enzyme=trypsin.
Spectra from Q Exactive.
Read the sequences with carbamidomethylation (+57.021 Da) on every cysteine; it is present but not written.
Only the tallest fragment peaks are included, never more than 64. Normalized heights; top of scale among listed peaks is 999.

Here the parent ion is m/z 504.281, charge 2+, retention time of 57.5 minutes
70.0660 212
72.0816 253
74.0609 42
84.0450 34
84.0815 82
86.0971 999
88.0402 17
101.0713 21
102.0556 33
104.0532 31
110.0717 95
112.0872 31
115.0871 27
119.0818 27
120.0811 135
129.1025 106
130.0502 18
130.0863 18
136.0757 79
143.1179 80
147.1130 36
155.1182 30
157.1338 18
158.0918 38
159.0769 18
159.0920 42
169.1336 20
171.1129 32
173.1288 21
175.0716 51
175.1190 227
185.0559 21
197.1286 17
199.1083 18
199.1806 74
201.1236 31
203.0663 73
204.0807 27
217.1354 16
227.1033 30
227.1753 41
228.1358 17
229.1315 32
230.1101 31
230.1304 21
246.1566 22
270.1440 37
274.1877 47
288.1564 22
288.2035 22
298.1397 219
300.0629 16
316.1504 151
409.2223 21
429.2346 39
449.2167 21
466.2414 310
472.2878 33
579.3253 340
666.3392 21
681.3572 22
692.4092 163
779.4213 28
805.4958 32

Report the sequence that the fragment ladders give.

With m/z 504.281 and charge 2+, the precursor has a neutral mass of 1006.547 Da.

The y-ion series, read from the C-terminus, with a start of 19.018 (water plus a proton):
y1 175.1190: +156.1012 = R
y2 246.1566: +71.0376 = A
y3 409.2223: +163.0657 = Y
y4 466.2414: +57.0191 = G
y5 579.3253: +113.0839 = L/I
y6 692.4092: +113.0839 = L/I
y7 805.4958: +113.0866 = L/I
MH+ exceeds the last y ion by 202.06, corresponding to perhaps A + M, or D + S (order unknown)

From a start of one proton (1.007), the b ions read from the N-terminal end:
b2 203.0663: +202.0590 = perhaps A + M, or D + S (order unknown)
b3 316.1504: +113.0841 = L/I
b4 429.2346: +113.0842 = L/I

Sequence with mass gaps: (202.0590 Da)LLLGYAR. I and L are not distinguished.

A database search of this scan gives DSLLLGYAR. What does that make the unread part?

202.0590 = DS (calculated 202.059)
Whole peptide: calculated 1006.545 Da, measured 1006.547.

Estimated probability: 0.99
Marked peaks:
y1 175.1190
y2 246.1566
y3 409.2223
y4 466.2414
y5 579.3253
y6 692.4092
y7 805.4958
b2 203.0663
b3 316.1504
b4 429.2346
y1-NH3 158.0918
y2-NH3 229.1315
y4-NH3 449.2167
b2-H2O 185.0559
b3-H2O 298.1397
a1 88.0402
a2 175.0716
a3 288.1564
internal LG-CO 143.1179
internal LG 171.1129
internal SL-CO 173.1288
internal LL-CO 199.1806
internal SL 201.1236
internal LL 227.1753
immonium L/I 86.0971
immonium R-NH3 112.0872
immonium Y 136.0757